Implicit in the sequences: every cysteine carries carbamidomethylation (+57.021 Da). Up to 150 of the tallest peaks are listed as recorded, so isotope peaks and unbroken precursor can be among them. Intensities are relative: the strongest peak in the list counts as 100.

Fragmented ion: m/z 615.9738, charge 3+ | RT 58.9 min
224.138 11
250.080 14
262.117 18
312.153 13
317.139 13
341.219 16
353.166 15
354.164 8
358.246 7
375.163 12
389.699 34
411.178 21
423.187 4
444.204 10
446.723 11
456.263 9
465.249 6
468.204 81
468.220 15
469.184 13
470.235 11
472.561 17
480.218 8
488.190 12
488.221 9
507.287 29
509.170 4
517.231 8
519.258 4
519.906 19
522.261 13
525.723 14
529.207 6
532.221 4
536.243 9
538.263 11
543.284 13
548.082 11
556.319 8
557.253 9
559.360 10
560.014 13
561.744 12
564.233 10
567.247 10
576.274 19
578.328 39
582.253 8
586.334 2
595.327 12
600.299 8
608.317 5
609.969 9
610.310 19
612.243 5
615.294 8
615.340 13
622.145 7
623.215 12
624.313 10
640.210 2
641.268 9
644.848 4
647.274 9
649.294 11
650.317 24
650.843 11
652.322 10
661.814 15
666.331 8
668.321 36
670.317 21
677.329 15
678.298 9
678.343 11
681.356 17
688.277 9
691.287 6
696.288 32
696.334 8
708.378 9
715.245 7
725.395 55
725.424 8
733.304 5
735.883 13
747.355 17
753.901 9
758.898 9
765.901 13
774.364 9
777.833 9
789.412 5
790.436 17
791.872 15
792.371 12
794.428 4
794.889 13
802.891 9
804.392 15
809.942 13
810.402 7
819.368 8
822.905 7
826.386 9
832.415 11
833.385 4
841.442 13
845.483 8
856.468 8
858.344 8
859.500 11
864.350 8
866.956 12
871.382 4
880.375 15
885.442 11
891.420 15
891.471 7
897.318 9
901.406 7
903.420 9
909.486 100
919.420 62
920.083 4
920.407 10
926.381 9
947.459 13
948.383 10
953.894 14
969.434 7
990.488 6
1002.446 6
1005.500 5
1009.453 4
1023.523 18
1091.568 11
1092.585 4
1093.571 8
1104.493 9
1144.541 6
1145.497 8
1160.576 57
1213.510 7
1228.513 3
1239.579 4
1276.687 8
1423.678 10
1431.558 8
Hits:
* QIEDISHNPSFAFNVK | 99%
Formula: C83H124N22O26 | Monoisotopic mass: 1844.9057 Da | Share of listed intensity explained: 35% | Stretches of unproven order: Q1-I2, E3-I5, P9-S10, F13-K16
Annotation:
* 224.138 = b2-H2O
* 354.164 = b3-NH3
* 446.723 = y8-NH3(2+)
* 468.204 = b4-H2O
* 469.184 = b4-NH3
* 507.287 = y4
* 578.328 = y5
* 609.969 = precursor-H2O(3+)
* 610.310 = precursor-NH3(3+)
* 624.313 = y11(2+)
* 661.814 = b12-NH3(2+)
* 668.321 = b6-H2O
* 670.317 = b12(2+)
* 708.378 = y6-NH3
* 725.395 = y6
* 791.872 = b14-H2O(2+)
* 792.371 = b14-H2O(2+) M+1
* 794.428 = y7-H2O
* 802.891 = y14(2+)
* 891.471 = y8-H2O
* 909.486 = y8
* 919.420 = b8-H2O
* 920.407 = b8-NH3
* 1005.500 = y9-H2O
* 1023.523 = y9
* 1104.493 = b10-NH3
* 1160.576 = y10

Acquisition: Proteins were subjected to digestion with trypsin. Instrument: timsTOF Pro.